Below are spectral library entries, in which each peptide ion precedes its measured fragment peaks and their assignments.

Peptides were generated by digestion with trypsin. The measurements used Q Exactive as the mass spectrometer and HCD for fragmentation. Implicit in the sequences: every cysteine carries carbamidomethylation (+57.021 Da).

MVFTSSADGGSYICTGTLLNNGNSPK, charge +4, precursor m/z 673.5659
104.053,0.20 imm. M
110.072,0.10
115.087,0.07
120.081,0.53 imm. F
129.102,0.28 y1-H2O
130.086,0.07 y1-NH3
131.118,0.07
133.043,0.18 imm. C(cam)
136.076,1.00 imm. Y
147.113,0.12 y1
158.100,0.24
159.077,0.11 int(SA)
159.092,0.11
171.077,0.13
173.129,0.08
203.121,0.81 a2
213.087,0.07
221.128,0.09 int(FT-CO)
223.108,0.08
226.119,0.26
226.154,0.10 y2-H2O
231.116,0.46 b2
234.090,0.08 int(CT-CO)
242.113,0.10
244.166,0.39 y2
249.123,0.10 int(FT)
249.160,0.08
262.087,0.09 int(CT)
274.126,0.11
318.147,0.10
325.188,0.09
331.198,0.18 y3
378.185,0.09 b3
402.141,0.12
420.155,0.07 int(CTGT)
479.236,0.08 b4
502.263,0.26 y5
515.234,0.07
590.839,0.18
599.272,0.07
616.305,0.28 y6
617.301,0.10
639.395,0.06
661.417,0.27
661.749,0.37
663.884,0.09
667.092,0.09
667.420,0.30
696.295,0.08
713.325,0.21 y7-NH3
730.347,0.71 y7
732.342,0.08
826.411,0.14 y15^2
843.434,0.45 y8
854.400,0.07
861.457,0.09
956.530,0.13
957.518,0.07
974.541,0.10
1022.431,0.07 b11-H2O
1114.587,0.12 y11
1180.661,0.19
1215.634,0.09 y12
1375.649,0.07
Probability: 0.99